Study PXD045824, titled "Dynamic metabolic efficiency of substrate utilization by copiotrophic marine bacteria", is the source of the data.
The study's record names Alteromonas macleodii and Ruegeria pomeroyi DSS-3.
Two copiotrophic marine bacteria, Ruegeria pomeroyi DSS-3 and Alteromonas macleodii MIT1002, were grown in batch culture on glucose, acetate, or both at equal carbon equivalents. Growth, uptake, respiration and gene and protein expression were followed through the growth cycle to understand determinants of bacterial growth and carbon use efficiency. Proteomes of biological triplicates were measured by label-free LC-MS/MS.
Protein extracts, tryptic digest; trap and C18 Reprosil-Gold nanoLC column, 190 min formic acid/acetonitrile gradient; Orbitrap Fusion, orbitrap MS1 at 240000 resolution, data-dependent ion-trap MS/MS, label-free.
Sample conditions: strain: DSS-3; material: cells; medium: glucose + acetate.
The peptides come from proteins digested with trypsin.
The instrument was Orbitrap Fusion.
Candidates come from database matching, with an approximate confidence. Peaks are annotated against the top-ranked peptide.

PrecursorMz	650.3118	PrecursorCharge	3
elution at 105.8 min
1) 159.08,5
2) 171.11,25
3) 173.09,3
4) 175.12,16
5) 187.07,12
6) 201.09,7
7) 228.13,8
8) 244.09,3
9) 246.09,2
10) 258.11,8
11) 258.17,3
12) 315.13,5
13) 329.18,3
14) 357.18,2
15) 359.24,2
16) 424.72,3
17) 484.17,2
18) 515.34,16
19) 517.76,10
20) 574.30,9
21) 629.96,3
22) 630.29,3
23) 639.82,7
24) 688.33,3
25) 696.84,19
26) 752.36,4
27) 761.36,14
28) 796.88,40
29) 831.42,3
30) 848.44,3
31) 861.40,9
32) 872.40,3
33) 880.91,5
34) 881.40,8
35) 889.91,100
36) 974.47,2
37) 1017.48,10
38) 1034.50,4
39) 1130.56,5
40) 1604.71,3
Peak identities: internal-GE-CO at 159.08; b2 at 171.11; internal-EA-CO at 173.09; y1 at 175.12; internal-GE at 187.07; internal-EA at 201.09; b3 at 228.13; internal-EN at 244.09; internal-NM at 246.09; internal-GEA at 258.11; y4²⁺ at 258.17; internal-AEN at 315.13; a4 at 329.18; b4 at 357.18; y7²⁺ at 424.72; y4 at 515.34; y9²⁺ at 517.76; y10²⁺ at 574.30; y11²⁺ at 639.82; y12-NH3²⁺ at 688.33; y12²⁺ at 696.84; y13-H2O²⁺ at 752.36; y13²⁺ at 761.36; y14²⁺ at 796.88; y7-NH3 at 831.42; y7 at 848.44; y15²⁺ at 861.40; y16-H2O²⁺ at 880.91; y16-NH3²⁺ at 881.40; y16²⁺ at 889.91; y9-NH3 at 1017.48; y9 at 1034.50; y10-NH3 at 1130.56
Sequence: AVGEAENMLGEMSDAIRR (confident)
Mods: none; Formula: C78H133N25O29S2; Precursor error: -0.3 ppm; Explained intensity: 96%; Backbone bonds with an ion: 11 of 17; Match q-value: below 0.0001; Protein match: 5-bromo-4-chloroindolyl phosphate hydrolysis protein (SPO2985, Q5LP65); Observed mass: 1947.914 Da